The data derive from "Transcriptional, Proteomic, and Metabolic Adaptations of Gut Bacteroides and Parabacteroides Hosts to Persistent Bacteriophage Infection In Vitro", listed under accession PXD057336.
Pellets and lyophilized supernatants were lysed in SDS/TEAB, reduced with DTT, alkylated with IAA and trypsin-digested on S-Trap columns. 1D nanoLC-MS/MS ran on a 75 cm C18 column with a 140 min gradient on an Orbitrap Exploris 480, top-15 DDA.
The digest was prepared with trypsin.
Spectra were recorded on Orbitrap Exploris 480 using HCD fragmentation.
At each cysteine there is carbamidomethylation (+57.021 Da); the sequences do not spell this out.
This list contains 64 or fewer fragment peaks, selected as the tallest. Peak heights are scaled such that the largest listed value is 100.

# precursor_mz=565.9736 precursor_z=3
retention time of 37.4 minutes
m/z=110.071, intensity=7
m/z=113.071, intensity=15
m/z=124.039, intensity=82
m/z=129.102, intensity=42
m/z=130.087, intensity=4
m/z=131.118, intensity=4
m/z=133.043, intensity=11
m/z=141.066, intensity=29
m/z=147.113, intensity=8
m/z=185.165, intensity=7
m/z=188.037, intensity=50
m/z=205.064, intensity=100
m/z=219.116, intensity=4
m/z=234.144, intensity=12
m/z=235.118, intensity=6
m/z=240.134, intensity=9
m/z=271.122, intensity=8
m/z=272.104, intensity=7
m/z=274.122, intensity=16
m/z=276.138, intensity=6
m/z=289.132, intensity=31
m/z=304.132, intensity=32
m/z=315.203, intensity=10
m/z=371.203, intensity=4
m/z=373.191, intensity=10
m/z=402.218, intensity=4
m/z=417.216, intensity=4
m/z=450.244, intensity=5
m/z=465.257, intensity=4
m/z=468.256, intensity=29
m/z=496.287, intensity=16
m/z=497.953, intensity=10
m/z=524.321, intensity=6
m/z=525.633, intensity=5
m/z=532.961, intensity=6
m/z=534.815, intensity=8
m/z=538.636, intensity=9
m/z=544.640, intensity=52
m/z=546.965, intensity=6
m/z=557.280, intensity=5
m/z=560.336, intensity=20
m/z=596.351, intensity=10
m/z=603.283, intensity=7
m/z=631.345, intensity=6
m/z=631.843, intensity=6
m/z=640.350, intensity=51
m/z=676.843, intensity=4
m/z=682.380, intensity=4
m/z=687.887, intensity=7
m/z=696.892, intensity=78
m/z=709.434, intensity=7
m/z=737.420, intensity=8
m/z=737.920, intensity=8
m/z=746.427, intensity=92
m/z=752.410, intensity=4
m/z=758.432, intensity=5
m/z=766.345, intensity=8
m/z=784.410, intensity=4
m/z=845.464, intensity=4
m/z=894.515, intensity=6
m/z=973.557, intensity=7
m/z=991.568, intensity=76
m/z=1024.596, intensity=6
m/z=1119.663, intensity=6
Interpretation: GM[Oxidation]VLCKPGQIKPHSK
Certainty: 0.99
Next best: none found
Formula: C73H126N22O20S2
Calculated monoisotopic mass: 1694.8960 Da
Error: +1.7 ppm
Cleavages seen: 13 of 14
Measured neutral mass: 1694.899 Da
Peak identities: 110.071 is immonium H; 129.102 is y(1)-H2O+; 130.087 is y(1)-NH3+; 133.043 is immonium C(cam); 141.066 is b(2)-CH4SO+; 147.113 is y(1)+; 205.064 is b(2)+; 234.144 is y(2)+; 235.118 is int(PH); 240.134 is b(3)-CH4SO+; 274.122 is int(LC); 276.138 is a(3)+; 289.132 is int(CK); 304.132 is b(3)+; 371.203 is y(3)+; 373.191 is int(VLC); 402.218 is int(LCK); 417.216 is b(4)+; 450.244 is y(4)-H2O+; 468.256 is y(4)+; 496.287 is y(9)++; 497.953 is y(13)+++; 524.321 is int(PGQIK); 544.640 is precursor-CH4SO+++; 546.965 is y(14)+++; 560.336 is y(10)++; 596.351 is y(5)+; 631.345 is y(11)-H2O++; 631.843 is y(11)-NH3++; 640.350 is y(11)++; 687.887 is y(12)-H2O++; 696.892 is y(12)++; 709.434 is y(6)+; 737.420 is y(13)-H2O++; 737.920 is y(13)-NH3++; 746.427 is y(13)++; 894.515 is y(8)+; 973.557 is y(9)-H2O+; 991.568 is y(9)+; 1119.663 is y(10)+